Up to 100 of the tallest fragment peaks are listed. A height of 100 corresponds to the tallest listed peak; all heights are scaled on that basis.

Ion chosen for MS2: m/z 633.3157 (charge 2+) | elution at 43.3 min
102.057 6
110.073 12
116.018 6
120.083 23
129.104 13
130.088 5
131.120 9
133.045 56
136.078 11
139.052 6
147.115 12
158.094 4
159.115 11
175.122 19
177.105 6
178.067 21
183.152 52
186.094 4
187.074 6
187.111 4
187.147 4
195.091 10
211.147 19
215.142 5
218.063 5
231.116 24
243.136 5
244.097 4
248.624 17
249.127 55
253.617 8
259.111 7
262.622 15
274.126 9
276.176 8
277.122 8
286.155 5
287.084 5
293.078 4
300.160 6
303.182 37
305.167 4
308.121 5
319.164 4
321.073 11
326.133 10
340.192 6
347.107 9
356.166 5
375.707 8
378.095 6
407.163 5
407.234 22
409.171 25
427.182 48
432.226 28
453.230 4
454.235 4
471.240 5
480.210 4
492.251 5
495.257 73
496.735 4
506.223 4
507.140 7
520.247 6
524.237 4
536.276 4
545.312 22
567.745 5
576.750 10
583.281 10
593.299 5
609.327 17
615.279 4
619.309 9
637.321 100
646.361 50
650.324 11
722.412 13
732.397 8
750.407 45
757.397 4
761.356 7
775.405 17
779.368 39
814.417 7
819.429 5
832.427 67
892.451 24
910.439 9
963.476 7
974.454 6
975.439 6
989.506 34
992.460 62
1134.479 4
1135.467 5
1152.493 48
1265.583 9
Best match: EFPIENEPYK
Confidence in the match: 99%
Alternative assignments: none found
Modified residues: none
Molecular formula: C59H84N12O19
Monoisotopic mass: 1264.5976 Da
Precursor error: +15.2 ppm
Intensity explained: 25%
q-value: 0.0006
Annotation: 102.057 (a(1)), 120.083 (imm F), 129.104 (y(1)-H2O), 130.088 (y(1)-NH3), 136.078 (imm Y), 147.115 (y(1)), 249.127 (a(2)), 259.111 (b(2)-H2O), 277.122 (b(2)), 340.192 (internal PIE), 356.166 (b(3)-H2O), 407.234 (y(3)), 454.235 (internal PIEN), 495.257 (y(8)++), 536.276 (y(4)), 583.281 (internal PIENE), 650.324 (y(5)), 761.356 (y(6)-H2O), 779.368 (y(6)), 892.451 (y(7)), 989.506 (y(8))

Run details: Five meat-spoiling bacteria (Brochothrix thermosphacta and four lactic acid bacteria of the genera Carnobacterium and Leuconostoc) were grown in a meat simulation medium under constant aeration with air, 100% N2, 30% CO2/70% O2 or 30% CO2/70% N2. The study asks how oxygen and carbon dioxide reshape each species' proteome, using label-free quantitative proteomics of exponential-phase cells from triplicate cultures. Sample conditions: material: bacterial cells; medium: meat simulation medium; time: exponential growth phase. The digesting enzyme was trypsin. Peptides were fragmented with HCD and the spectra were recorded on Q Exactive HF-X.